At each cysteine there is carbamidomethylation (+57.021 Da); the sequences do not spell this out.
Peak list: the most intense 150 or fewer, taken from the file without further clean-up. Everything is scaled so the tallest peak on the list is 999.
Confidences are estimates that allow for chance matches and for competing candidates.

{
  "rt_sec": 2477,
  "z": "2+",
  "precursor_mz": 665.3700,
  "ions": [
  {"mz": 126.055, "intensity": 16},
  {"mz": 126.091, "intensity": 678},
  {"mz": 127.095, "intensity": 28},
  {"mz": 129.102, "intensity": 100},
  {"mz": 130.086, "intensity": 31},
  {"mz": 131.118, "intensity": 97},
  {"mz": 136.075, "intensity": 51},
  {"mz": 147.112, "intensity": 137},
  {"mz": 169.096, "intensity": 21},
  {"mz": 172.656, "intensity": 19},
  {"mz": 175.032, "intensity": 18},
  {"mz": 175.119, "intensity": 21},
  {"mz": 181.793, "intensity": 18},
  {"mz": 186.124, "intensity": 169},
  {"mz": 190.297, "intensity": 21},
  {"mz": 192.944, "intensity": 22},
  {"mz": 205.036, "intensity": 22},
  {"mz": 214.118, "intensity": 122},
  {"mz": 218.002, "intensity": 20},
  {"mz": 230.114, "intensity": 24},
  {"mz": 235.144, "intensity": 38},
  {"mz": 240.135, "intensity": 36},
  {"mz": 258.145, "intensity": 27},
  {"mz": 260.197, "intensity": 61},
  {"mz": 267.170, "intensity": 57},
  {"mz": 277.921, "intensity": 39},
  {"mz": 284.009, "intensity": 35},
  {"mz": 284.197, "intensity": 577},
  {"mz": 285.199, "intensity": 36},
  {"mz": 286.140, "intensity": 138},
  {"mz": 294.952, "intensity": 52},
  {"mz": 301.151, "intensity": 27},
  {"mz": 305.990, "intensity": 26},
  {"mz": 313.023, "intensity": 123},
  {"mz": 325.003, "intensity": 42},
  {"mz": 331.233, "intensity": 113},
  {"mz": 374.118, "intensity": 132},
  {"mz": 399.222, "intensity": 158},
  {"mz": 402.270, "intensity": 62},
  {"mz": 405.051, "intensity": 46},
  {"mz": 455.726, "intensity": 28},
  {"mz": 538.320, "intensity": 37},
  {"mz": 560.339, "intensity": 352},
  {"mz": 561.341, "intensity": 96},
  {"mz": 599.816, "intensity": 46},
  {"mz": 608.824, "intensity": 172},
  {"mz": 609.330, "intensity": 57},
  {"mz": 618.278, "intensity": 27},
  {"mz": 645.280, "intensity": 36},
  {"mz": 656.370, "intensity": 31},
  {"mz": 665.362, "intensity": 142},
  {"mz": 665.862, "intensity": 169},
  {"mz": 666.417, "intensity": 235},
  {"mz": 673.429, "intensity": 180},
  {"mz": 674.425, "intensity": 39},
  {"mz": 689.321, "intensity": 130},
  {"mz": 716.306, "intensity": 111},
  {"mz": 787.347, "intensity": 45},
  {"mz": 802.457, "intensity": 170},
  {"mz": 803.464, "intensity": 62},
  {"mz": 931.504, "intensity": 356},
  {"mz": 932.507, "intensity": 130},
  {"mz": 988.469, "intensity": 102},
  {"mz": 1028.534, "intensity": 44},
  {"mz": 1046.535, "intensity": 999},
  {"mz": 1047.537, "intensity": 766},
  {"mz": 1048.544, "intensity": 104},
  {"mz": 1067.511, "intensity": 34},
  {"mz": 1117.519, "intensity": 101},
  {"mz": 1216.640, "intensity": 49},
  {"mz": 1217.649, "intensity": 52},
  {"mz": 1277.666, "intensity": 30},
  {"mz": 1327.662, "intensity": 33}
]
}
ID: LK(ac)DEEISAAAIK
Certainty: good
Modified residues: acetylation on K2
Elemental formula: C58H100N14O21
Theoretical neutral mass: 1328.7187 Da
Explained intensity: 74%
Protein: Rho-associated protein kinase 2 (ROCK2, O75116)
Position in protein: 1006-1017
Neutral mass: 1328.725 Da
Residues whose order the peaks leave open: S7-A8
Fragment annotation:
immonium K(ac)-NH3: 126.091
immonium K(ac)-NH3 13C: 127.095
y1-H2O: 129.102
y1-NH3: 130.086
y1: 147.112
int AAA: 214.118
int SAA: 230.114
int K(ac)D-CO: 258.145
y2: 260.197
b2-NH3: 267.170
b2: 284.197
b2 13C: 285.199
int K(ac)D: 286.140
int SAAA: 301.151
y3: 331.233
int DEE: 374.118
b3: 399.222
y4: 402.270
b8-H2O^2: 455.726
y6: 560.339
y6 13C: 561.341
y11-H2O^2: 599.816
y11^2: 608.824
y11^2 13C: 609.330
precursor^2: 665.362
precursor^2 13C: 665.862
y7: 673.429
y9: 931.504
y9 13C: 932.507
y10: 1046.535
y10 13C: 1047.537
y10 13C2: 1048.544
y11: 1216.640
y11 13C: 1217.649

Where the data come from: This sample is of Homo sapiens origin. Proteins were proteolysed with trypsin. Fragmentation method: HCD.